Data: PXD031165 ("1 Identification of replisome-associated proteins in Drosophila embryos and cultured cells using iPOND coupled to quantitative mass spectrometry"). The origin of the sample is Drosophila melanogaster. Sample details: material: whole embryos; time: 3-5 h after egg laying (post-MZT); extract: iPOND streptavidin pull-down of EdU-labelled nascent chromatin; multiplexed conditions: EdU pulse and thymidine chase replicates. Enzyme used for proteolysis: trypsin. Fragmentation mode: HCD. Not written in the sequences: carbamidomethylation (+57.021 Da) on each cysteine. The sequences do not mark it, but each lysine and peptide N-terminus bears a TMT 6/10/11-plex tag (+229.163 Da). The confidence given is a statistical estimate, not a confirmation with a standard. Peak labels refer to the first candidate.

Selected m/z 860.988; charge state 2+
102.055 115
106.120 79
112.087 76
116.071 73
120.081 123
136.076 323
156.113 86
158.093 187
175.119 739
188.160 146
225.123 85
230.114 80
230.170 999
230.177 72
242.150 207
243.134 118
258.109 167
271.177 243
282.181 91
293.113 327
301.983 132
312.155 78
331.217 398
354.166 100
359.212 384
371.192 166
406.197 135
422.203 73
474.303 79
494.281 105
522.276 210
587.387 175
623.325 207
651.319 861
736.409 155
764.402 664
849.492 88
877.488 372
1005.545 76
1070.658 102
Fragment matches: 175.119: y1, 474.303: y4, 587.387: y5, 1070.658: y9, 359.212: b1, 522.276: b2, 651.319: b3, 764.402: b4, 877.488: b5, 1005.545: b6, 158.093: y1-NH3, 271.177: y2-NH3, 331.217: a1, 494.281: a2, 623.325: a3, 736.409: a4, 849.492: a5, 225.123: int(EL-H2O), 230.114: int(QE-CO), 242.150: int(LQ), 243.134: int(EL), 258.109: int(QE), 293.113: int(YE), 371.192: int(LQE), 406.197: int(YEL), 102.055: E immonium, 112.087: R-NH3 immonium, 136.076: Y immonium, 230.170: whole tag
Peptide: EYELLQELSVLR
Estimated probability: 99%
Mods: only the fixed ones
Matched intensity: 88%
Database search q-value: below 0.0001
Taxon: Drosophila melanogaster
Precursor neutral mass: 1719.961 Da